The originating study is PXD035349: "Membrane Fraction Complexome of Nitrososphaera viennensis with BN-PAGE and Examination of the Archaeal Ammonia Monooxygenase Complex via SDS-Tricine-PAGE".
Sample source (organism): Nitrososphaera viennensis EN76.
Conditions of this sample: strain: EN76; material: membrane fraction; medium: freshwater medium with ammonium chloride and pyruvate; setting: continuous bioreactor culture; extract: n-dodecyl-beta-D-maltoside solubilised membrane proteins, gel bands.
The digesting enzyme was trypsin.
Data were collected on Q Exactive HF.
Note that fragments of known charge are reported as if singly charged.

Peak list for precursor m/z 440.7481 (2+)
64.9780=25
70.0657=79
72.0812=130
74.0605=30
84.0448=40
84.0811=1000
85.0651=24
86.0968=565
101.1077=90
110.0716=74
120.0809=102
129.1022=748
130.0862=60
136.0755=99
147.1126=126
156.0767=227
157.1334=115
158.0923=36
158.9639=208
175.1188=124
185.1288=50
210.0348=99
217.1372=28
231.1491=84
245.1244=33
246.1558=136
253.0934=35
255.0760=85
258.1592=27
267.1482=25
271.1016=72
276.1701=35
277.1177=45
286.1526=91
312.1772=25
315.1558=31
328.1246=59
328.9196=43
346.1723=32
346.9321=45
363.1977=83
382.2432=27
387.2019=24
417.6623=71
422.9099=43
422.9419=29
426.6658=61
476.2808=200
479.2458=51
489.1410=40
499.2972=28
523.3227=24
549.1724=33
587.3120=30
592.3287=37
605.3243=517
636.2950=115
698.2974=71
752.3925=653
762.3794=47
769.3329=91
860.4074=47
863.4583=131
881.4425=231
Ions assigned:
ion	m/z
y1 +R	175.1188
y3 +TS	363.1977
y4 +I	476.2808
y5 +E	605.3243
y6 +F	752.3925
b2 +KF	276.1701
y1-NH3	158.0923
y2-NH3	245.1244
y3-NH3	346.1723
y5-H2O	587.3120
b2-H2O	258.1592
b3-H2O	387.2019
a1	101.1077
imm. T	74.0605
imm. E-H2O	84.0448
imm. K-NH3	84.0811
imm. L/I	86.0968
imm. F	120.0809
Ranking: {"KFEITSR": "99%"}
Chemical formula: C39H65N11O12
Calculated mass: 879.4814 Da
Intensity explained: 47%
Source protein: Putative heme-copper oxidase subunit II (coxB, A0A060HPG5)
Position in protein: 74-80
Residues the ladder does not order: T5-S6